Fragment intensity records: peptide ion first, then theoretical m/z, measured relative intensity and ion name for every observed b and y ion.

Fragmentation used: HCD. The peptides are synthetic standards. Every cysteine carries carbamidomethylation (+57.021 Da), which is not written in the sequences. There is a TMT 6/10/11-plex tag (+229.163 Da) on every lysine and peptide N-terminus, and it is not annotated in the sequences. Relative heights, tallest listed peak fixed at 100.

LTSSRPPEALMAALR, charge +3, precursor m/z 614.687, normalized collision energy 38
175.119 100 y(1)
288.203 5 y(2)
343.254 31 b(1)
359.240 5 y(3)
387.737 64 b(5)++
430.277 15 y(4)
436.264 3 b(6)++
444.302 18 b(2)
486.271 13 y(9)++
531.334 21 b(3)
534.797 49 y(10)++
549.311 21 b(8)++
561.318 23 y(5)
584.830 21 b(9)++
618.366 21 b(4)
641.372 41 b(10)++
656.364 5 y(12)++
674.402 18 y(6)
699.880 8 y(13)++
706.892 51 b(11)++
742.411 69 b(12)++
745.439 41 y(7)
750.404 31 y(14)++
774.467 5 b(5)
777.929 62 b(13)++
834.471 21 b(14)++
874.482 13 y(8)
971.534 31 y(9)
1068.587 67 y(10)

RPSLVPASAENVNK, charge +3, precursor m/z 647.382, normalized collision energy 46
193.639 2 b(1)++
242.166 2 b(2)++
285.682 24 b(3)++
342.224 23 b(4)++
376.276 99 y(1)
386.271 37 b(1)
391.758 43 b(5)++
440.284 47 b(6)++
475.803 38 b(7)++
490.319 100 y(2)
519.319 36 b(8)++
554.837 13 b(9)++
570.356 8 b(3)
589.387 25 y(3)
619.359 10 b(10)++
676.380 3 b(11)++
683.440 26 b(4)
703.430 15 y(4)
782.509 28 b(5)
832.473 6 y(5)
879.561 1 b(6)
903.510 3 y(6)
950.598 3 b(7)
990.542 2 y(7)
1037.630 4 b(8)
1061.579 1 y(8)
1108.668 2 b(9)
1158.632 2 y(9)
1237.710 2 b(10)

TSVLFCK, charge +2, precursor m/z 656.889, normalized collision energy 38
331.218 68 b(1)
376.276 63 y(1)
418.250 93 b(2)
517.318 100 b(3)
536.306 81 y(2)
630.402 89 b(4)
683.375 78 y(3)
777.471 32 b(5)
796.459 50 y(4)
895.527 13 y(5)
937.501 9 b(6)
982.559 23 y(6)

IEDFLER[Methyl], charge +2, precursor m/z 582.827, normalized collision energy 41
189.135 100 y(1)
318.177 5 y(2)
343.254 16 b(1)
431.261 5 y(3)
472.297 13 b(2)
578.330 46 y(4)
587.324 86 b(3)
693.357 9 y(5)
734.392 41 b(4)
822.399 10 y(6)
847.476 13 b(5)
976.519 7 b(6)

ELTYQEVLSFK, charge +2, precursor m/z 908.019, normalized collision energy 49
359.213 100 b(1)
376.276 18 y(1)
472.297 33 b(2)
523.344 6 y(2)
573.345 25 b(3)
610.376 8 y(3)
723.460 3 y(4)
736.408 8 b(4)
864.466 9 b(5)
993.509 6 b(6)

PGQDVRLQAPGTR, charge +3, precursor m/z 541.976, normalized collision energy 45
175.119 100 y(1)
215.624 3 y(4)++
276.167 4 y(2)
333.188 4 y(3)
384.244 15 b(2)
430.241 35 y(4)
441.753 8 b(6)++
449.764 4 y(8)++
499.299 63 y(9)++
501.278 22 y(5)
512.303 20 b(3)
556.812 2 y(10)++
562.325 11 b(8)++
597.843 3 b(9)++
627.330 82 b(4)
629.337 20 y(6)
646.370 2 b(10)++
649.352 2 y(12)++
674.880 3 b(11)++
725.404 12 b(12)++
726.398 9 b(5)
742.421 31 y(7)
882.500 7 b(6)

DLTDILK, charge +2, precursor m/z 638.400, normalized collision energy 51
345.197 100 b(1)
376.276 27 y(1)
458.281 19 b(2)
489.360 14 y(2)
559.329 12 b(3)
602.444 4 y(3)
674.356 87 b(4)
717.471 2 y(4)
787.440 4 b(5)
818.518 1 y(5)

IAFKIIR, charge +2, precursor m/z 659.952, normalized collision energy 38
175.119 100 y(1)
288.203 10 y(2)
343.254 81 b(1)
401.287 9 y(3)
414.291 29 b(2)
459.812 30 b(4)++
488.829 8 y(6)++
516.354 41 b(5)++
561.360 14 b(3)
572.897 39 b(6)++
758.545 11 y(4)
905.613 18 y(5)
918.618 18 b(4)
976.651 63 y(6)
1031.702 13 b(5)

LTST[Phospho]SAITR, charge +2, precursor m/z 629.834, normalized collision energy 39
175.119 100 y(1)
276.167 22 y(2)
343.254 52 b(1)
389.251 15 y(3)
444.302 26 b(2)
460.288 9 y(4)
531.334 11 b(3)
547.320 38 y(5)

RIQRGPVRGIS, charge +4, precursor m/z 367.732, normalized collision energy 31
106.050 25 y(1)
193.639 6 b(1)++
250.181 1 b(2)++
261.843 13 b(4)+++
280.850 6 b(5)+++
313.201 24 b(6)+++
314.211 3 b(3)++
314.692 2 y(6)++
346.224 100 b(7)+++
392.261 2 b(4)++
398.258 4 b(8)+++
417.265 28 b(9)+++
421.254 2 y(8)++
432.257 7 y(4)
454.960 2 b(10)+++
469.298 1 b(6)++
485.283 6 y(9)++
518.833 2 b(7)++
531.325 4 y(5)
541.825 6 y(10)++
628.378 7 y(6)
685.399 5 y(7)

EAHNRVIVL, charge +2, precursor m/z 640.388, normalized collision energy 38
132.102 8 y(1)
231.170 13 y(2)
341.180 9 b(4)++
359.213 43 b(1)
419.230 91 b(5)++
430.250 17 b(2)
468.764 45 b(6)++
525.306 100 b(7)++
567.309 17 b(3)
574.841 57 b(8)++
713.467 13 y(6)
850.526 19 y(7)
921.563 51 y(8)
1049.605 11 b(7)

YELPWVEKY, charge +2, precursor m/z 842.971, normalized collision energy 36
393.234 20 b(1)
522.276 100 b(2)
539.339 26 y(2)
635.360 59 b(3)
668.382 25 y(3)
732.413 9 b(4)
752.434 11 b(8)++
767.450 17 y(4)
918.492 17 b(5)
953.529 11 y(5)
1017.561 13 b(6)
1050.582 80 y(6)
1146.603 12 b(7)
1163.666 18 y(7)
1292.709 10 y(8)

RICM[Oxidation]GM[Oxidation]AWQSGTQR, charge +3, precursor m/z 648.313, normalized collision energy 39
175.119 75 y(1)
193.639 13 b(1)++
250.181 4 b(2)++
303.178 12 y(2)
330.197 6 b(3)++
338.672 2 y(6)++
386.271 8 b(1)
403.714 3 b(4)++
404.225 9 y(3)
431.712 5 y(7)++
432.225 8 b(5)++
461.247 40 y(4)
499.355 6 b(2)
505.743 6 b(6)++
541.261 5 b(7)++
548.279 100 y(5)
676.337 76 y(6)
820.881 5 b(12)++
862.417 32 y(7)
933.454 19 y(8)

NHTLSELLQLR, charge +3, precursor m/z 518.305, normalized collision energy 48
175.119 36 y(1)
241.140 42 b(2)++
288.203 9 y(2)
291.664 17 b(3)++
344.213 100 b(1)
348.206 2 b(4)++
391.722 2 b(5)++
416.262 14 y(3)
456.243 2 b(6)++
481.272 50 b(2)
529.346 17 y(4)
582.320 7 b(3)
642.430 14 y(5)
771.472 7 y(6)
858.504 15 y(7)
971.588 4 y(8)